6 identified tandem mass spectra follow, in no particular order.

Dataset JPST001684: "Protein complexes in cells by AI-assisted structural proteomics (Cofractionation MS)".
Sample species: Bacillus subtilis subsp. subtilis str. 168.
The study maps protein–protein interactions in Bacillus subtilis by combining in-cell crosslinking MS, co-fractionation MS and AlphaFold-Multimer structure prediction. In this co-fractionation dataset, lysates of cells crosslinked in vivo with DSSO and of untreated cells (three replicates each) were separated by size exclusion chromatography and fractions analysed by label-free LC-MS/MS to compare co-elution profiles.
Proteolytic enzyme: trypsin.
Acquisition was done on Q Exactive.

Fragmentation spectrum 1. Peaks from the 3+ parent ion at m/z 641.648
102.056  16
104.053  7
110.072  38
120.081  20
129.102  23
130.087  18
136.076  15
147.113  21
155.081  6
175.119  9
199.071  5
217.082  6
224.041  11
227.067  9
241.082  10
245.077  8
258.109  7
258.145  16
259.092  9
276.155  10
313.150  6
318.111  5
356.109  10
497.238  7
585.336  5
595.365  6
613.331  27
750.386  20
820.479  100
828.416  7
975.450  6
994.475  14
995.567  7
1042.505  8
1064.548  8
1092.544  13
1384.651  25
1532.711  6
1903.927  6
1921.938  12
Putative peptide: EDEEVAEGMIPQAVHIR
Confidence: 0.90
Chemical formula: C81H131N23O29S | Monoisotopic mass: 1921.9204 Da | Matched intensity: 39% | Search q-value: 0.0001 | From protein: Putative sulfurtransferase YtwF (ytwF, O32072) | Order not fixed by the main ion series: E1-D2, E3-I10, P11-Q12, A13-I16
Assigned peaks:
- 175.119: y1
- 595.365: y5
- 820.479: y7
- 245.077: b2
- 227.067: b2-H2O
- 356.109: b3-H2O
- 102.056: a1
- 217.082: a2
- 258.109: int. AEG
- 318.111: int. EGM
- 104.053: imm M
- 110.072: imm H

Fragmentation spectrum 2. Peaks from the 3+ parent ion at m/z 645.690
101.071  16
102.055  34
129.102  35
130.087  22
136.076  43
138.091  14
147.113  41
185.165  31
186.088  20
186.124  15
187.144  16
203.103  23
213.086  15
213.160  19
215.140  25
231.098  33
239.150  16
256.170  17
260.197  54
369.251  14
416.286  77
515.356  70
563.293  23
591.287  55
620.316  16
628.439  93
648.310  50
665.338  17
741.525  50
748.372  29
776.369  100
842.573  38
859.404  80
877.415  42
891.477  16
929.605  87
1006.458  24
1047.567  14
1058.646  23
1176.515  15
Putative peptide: VRDGYGQTESTLLVGVLK
Confidence: 0.99
Chemical formula: C85H143N23O28 | Monoisotopic mass: 1934.0473 Da | Matched intensity: 92% | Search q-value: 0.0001 | From protein: Uncharacterized acyl--CoA ligase YtcI (ytcI, C0SPB0) | Order not fixed by the main ion series: V1-Y5, G15-V16
Assigned peaks:
- 147.113: y1
- 260.197: y2
- 416.286: y4
- 515.356: y5
- 628.439: y6
- 741.525: y7
- 842.573: y8
- 929.605: y9
- 1058.646: y10
- 591.287: b5
- 648.310: b6
- 776.369: b7
- 877.415: b8
- 1006.458: b9
- 129.102: y1-H2O
- 130.087: y1-NH3
- 239.150: b2-NH3
- 859.404: b8-H2O
- 563.293: a5
- 620.316: a6
- 748.372: a7
- 185.165: int. LV-CO
- 186.088: int. GQ
- 187.144: int. TL-CO
- 203.103: int. TE-CO
- 213.086: int. TE-H2O
- 213.160: int. LV
- 215.140: int. TL
- 231.098: int. TE
- 369.251: int. LVGV
- 101.071: imm Q
- 102.055: imm E
- 136.076: imm Y

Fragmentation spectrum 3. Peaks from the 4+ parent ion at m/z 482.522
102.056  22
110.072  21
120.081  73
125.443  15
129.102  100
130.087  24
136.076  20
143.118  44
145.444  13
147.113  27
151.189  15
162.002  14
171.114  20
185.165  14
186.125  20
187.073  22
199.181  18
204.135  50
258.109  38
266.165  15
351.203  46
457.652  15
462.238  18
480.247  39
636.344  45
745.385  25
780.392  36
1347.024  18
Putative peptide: KHSIIIVAEGVGSGVEFGK
Confidence: 0.90
Chemical formula: C87H143N23O26 | Monoisotopic mass: 1926.0575 Da | Matched intensity: 80% | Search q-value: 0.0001 | From protein: ATP-dependent 6-phosphofructokinase (pfkA, O34529) | Order not fixed by the main ion series: K1-H2, S3-V11, G12-S13, G14-V15
Assigned peaks:
- 147.113: y1
- 204.135: y2
- 351.203: y3
- 480.247: y4
- 636.344: y6
- 780.392: y8
- 266.165: b2
- 129.102: y1-H2O
- 130.087: y1-NH3
- 186.125: y2-H2O
- 462.238: y4-H2O
- 143.118: int. VA-CO
- 171.114: int. VA
- 187.073: int. EG
- 258.109: int. AEG
- 102.056: imm E
- 110.072: imm H
- 120.081: imm F

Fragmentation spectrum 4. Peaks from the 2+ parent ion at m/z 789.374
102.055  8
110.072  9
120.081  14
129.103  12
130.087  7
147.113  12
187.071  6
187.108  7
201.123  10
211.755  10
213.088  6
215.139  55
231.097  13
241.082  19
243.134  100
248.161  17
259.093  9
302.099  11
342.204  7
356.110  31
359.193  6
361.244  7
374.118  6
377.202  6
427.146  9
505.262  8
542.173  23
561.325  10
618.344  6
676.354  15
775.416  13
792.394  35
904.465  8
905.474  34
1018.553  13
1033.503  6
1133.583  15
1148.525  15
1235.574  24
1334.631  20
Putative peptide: EEDADIIC[+71.0371]LQETK
Confidence: 0.90
From protein: Exodeoxyribonuclease (exoA, P37454)
Assigned peaks:
- 147.113: y1
- 248.161: y2
- 377.202: y3
- 505.262: y4
- 618.344: y5
- 792.394: y6
- 905.474: y7
- 1018.553: y8
- 1133.583: y9
- 259.093: b2
- 374.118: b3
- 129.103: y1-H2O
- 130.087: y1-NH3
- 359.193: y3-H2O
- 241.082: b2-H2O
- 356.110: b3-H2O
- 427.146: b4-H2O
- 542.173: b5-H2O
- 102.055: a1
- 231.097: a2
- 187.071: int. DA
- 302.099: int. DAD
- 342.204: int. DII

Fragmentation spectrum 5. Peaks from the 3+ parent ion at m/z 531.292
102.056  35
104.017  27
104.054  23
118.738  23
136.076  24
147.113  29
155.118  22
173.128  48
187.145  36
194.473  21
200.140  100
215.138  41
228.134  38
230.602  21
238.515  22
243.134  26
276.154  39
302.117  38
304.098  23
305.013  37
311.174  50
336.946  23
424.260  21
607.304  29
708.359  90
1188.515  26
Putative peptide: NLTLIESITSMIEK
Confidence: 0.90
Chemical formula: C69H122N16O24S | Monoisotopic mass: 1590.8539 Da | Matched intensity: 61% | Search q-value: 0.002 | From protein: DNA polymerase III subunit alpha (dnaE, O34623) | Order not fixed by the main ion series: N1-L2, T3-I8, S10-I12
Assigned peaks:
- 147.113: y1
- 276.154: y2
- 607.304: y5
- 708.359: y6
- 228.134: b2
- 311.174: b3-H2O
- 424.260: b4-H2O
- 200.140: a2
- 187.145: int. LT-CO
- 215.138: int. LT
- 243.134: int. IE
- 102.056: imm E
- 104.054: imm M

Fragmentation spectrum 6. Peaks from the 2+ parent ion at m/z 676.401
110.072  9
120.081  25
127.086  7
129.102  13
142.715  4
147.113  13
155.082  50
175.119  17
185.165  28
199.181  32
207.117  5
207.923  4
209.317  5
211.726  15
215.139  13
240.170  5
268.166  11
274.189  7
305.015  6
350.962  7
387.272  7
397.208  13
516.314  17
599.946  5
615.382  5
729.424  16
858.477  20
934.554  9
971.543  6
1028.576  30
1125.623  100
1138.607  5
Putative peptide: LIPGLENVEIVR
Confidence: 0.99
Chemical formula: C61H106N16O18 | Monoisotopic mass: 1350.7871 Da | Matched intensity: 66% | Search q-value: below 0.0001 | From protein: Methylenetetrahydrofolate--tRNA-(uracil-5-)-methyltransferase TrmFO (trmFO, P39815) | Order not fixed by the main ion series: none
Assigned peaks:
- 175.119: y1
- 274.189: y2
- 387.272: y3
- 516.314: y4
- 615.382: y5
- 729.424: y6
- 858.477: y7
- 971.543: y8
- 1028.576: y9
- 1125.623: y10
- 199.181: a2
- 127.086: int. PG-CO
- 155.082: int. PG
- 268.166: int. IPG
- 397.208: int. PGLE